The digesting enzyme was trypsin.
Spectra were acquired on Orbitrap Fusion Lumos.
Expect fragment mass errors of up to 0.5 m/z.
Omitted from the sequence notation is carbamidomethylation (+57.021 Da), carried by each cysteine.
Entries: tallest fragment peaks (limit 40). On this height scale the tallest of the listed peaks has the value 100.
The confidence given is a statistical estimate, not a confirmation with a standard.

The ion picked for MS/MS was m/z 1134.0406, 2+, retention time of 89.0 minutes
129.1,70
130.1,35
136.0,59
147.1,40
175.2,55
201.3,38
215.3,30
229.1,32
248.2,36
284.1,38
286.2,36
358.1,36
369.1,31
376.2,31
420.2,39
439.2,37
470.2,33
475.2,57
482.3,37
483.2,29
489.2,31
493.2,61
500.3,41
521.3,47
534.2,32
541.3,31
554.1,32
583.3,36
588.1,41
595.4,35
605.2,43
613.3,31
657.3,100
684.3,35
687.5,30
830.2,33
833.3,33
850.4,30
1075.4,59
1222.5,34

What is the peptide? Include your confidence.
DAEM[Oxidation]AALDIVFPQYGFAQHK, 0.99

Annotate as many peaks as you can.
{"129.1": "y1-18", "136.0": "imm Y", "1075.4": "y9", "605.2": "b6", "147.1": "y1", "284.1": "y2", "1222.5": "y10", "833.3": "b8", "534.2": "b5", "850.4": "y7"}

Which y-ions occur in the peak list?
y1, y2, y7, y9 and y10.

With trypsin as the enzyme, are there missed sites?
No missed cleavages.

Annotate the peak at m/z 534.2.
Ion: b5. m/z: 534.2. Corresponds to the first 5 residues (DAEMA), charge 1+.